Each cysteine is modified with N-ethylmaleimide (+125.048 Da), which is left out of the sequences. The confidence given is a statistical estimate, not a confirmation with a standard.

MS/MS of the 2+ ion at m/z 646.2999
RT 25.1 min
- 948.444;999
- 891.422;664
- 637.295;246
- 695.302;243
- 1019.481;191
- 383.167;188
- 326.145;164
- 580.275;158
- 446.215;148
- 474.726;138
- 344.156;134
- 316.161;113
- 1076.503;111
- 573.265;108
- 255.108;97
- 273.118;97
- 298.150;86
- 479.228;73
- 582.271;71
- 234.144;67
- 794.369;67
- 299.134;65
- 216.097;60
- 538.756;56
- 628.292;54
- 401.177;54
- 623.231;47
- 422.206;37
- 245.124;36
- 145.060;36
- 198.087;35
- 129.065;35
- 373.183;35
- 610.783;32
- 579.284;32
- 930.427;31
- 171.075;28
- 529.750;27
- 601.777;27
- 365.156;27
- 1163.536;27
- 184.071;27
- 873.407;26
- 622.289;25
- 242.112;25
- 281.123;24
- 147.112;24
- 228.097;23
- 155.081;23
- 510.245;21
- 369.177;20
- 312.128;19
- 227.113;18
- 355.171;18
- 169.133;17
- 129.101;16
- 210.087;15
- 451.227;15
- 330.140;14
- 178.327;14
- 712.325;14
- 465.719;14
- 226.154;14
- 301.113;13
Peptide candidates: {"AGSGAGPVDTGGMSK": 0.99}
Molecular formula: C51H86N16O21S
Cleavages seen: 13 of 14
Peaks accounted for: b2 at 129.07 | y1-H2O at 129.10 | internal-GS at 145.06 | y1 at 147.11 | internal-GP at 155.08 | b3-H2O at 198.09 | b3 at 216.10 | y2 at 234.14 | a4 at 245.12 | b4-H2O at 255.11 | b4 at 273.12 | a5 at 316.16 | b5-H2O at 326.15 | b5 at 344.16 | internal-GPVD at 369.18 | a6 at 373.18 | b6-H2O at 383.17 | b6 at 401.18 | y4 at 422.21 | y9++ at 446.22 | y10-H2O++ at 465.72 | y10++ at 474.73 | y5 at 479.23 | y11++ at 510.25 | y12-H2O++ at 529.75 | y12++ at 538.76 | y13-H2O++ at 573.27 | b8-H2O at 579.28 | y6 at 580.28 | y13++ at 582.27 | y14-H2O++ at 601.78 | y14++ at 610.78 | prec-H2O++ at 637.30 | y7 at 695.30 | b9 at 712.33 | y8 at 794.37 | y9-H2O at 873.41 | y9 at 891.42 | y10-H2O at 930.43 | y10 at 948.44 | y11 at 1019.48 | y12 at 1076.50 | y13 at 1163.54

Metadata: The study's record names Yarrowia lipolytica and Rhodotorula toruloides. Recorded for this sample: strain: IFO0880; material: cells; method: label-free data-dependent acquisition, Orbitrap Fusion Lumos. The peptides result from digestion with trypsin. Ion dissociation was performed by HCD.